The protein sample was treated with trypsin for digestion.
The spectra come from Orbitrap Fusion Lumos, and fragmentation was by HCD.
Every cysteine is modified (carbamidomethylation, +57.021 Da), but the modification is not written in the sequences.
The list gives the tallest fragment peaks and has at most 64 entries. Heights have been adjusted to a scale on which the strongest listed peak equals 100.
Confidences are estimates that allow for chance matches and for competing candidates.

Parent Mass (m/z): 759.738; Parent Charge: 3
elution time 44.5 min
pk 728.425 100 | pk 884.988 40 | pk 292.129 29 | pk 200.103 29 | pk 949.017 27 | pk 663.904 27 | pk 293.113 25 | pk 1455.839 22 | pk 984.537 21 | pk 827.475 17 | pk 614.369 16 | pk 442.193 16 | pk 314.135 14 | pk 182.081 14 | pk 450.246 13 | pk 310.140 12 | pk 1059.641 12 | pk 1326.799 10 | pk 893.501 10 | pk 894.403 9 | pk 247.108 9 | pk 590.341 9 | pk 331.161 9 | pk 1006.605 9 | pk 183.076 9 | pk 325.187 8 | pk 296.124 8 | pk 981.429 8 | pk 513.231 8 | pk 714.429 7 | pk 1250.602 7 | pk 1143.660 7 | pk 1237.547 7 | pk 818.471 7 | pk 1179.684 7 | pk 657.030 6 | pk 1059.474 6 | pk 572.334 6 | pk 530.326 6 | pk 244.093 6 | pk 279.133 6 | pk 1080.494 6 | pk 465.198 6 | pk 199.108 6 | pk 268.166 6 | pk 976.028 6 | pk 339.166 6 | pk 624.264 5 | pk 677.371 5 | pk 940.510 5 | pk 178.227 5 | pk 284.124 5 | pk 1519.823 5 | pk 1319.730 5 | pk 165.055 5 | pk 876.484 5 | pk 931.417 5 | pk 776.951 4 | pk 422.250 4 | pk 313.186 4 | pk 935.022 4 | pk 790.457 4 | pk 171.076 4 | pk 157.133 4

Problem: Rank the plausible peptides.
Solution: AQIHGGILRLPAVEPTDQAQY
ID confidence: very high

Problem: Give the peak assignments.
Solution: {"y1": 182.081, "b2-NH3": 183.076, "PT internal": 199.108, "b2": 200.103, "DQ internal": 244.093, "PAV internal": 268.166, "y2-H2O": 292.129, "y2-NH3": 293.113, "PTD-H2O internal": 296.124, "y2": 310.140, "b3": 313.186, "PTD internal": 314.135, "a4": 422.250, "PTDQ internal": 442.193, "b4": 450.246, "PTDQA internal": 513.231, "b10++": 530.326, "b12++": 614.369, "y5": 624.264, "b13++": 663.904, "b7": 677.371, "b14++": 728.425, "b15++": 776.951, "b8": 790.457, "b16-H2O++": 818.471, "b16++": 827.475, "b17++": 884.988, "b18-NH3++": 940.510, "b18++": 949.017, "b19-NH3++": 976.028, "b19++": 984.537, "b10": 1059.641, "b13": 1326.799, "b14": 1455.839}

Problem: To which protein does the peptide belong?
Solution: Basement membrane-specific heparan sulfate proteoglycan core protein (HSPG2, P98160), residues 1911 to 1931.

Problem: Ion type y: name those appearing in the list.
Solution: y1, y2 and y5.

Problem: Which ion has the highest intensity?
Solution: Peak m/z 728.425 -> b14++: the first 14 residues (AQIHGGILRLPAVE), charge 2+.